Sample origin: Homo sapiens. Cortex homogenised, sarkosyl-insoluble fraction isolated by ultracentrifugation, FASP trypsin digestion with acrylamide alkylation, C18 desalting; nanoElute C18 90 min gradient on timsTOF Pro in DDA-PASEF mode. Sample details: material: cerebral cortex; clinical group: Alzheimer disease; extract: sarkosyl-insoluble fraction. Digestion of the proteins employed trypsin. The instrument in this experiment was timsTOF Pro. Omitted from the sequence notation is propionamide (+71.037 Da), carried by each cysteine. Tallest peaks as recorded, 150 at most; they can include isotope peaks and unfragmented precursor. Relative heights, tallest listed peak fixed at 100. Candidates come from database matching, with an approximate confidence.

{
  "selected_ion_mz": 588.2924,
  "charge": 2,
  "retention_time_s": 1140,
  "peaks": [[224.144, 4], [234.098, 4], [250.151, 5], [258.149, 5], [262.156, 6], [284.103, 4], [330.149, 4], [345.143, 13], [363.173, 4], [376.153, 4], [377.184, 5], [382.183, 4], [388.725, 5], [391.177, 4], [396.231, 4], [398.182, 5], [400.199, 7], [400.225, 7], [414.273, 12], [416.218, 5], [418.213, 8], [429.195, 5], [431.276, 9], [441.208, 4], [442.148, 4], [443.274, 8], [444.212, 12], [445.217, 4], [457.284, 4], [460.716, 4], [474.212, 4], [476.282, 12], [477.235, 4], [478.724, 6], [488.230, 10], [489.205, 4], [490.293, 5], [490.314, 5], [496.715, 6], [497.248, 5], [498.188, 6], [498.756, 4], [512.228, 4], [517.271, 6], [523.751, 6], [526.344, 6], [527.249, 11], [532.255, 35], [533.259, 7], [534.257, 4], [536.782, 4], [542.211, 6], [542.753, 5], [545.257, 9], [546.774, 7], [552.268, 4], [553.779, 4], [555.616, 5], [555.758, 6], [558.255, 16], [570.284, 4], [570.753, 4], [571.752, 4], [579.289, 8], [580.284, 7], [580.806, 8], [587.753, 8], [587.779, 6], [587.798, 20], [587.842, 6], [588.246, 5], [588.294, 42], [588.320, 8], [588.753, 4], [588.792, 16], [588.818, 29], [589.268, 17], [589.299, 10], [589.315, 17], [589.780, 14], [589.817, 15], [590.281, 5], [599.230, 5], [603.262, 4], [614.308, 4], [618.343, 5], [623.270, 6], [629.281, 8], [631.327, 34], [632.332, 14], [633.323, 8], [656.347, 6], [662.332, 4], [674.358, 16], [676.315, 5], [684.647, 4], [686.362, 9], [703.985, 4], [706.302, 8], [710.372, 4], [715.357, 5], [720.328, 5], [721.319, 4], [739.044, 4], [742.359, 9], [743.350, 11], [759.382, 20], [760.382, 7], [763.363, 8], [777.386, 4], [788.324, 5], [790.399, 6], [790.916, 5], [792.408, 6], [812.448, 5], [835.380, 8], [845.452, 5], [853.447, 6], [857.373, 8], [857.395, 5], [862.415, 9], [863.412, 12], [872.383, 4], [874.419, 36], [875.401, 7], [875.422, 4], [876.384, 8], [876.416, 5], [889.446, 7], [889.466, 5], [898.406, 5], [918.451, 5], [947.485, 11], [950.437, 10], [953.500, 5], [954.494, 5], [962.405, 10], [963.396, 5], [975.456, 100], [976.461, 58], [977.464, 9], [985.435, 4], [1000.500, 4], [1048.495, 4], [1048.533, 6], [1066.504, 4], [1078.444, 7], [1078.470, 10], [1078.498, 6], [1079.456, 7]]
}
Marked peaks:
y8	975.46
y8 isotope	976.46
precursor(2+)	588.29
y4	532.26
y5	631.33
y6	759.38
precursor(2+) isotope	588.79
y5 isotope	632.33
internal TDQ	345.14
internal VTDQ	444.21
b5-18	527.25
precursor(2+) 2nd isotope	589.30
y8(2+)	488.23
y6-17	742.36
b5	545.26
y8 2nd isotope	977.46
precursor-18(2+)	579.29
y3	418.21
y6 isotope	760.38
y4 isotope	533.26
y3-18	400.20
y7-17(2+)	429.20
internal VTDQ isotope	445.22
y4 2nd isotope	534.26
What it could be:
#1 TVTDQVNCPK: 99%
Elemental formula: C48H82N14O18S
Mass error: +4.3 ppm
Intensity explained: 35%
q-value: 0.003
Measured neutral mass: 1174.570 Da
Cleavage: one end was not made by the enzyme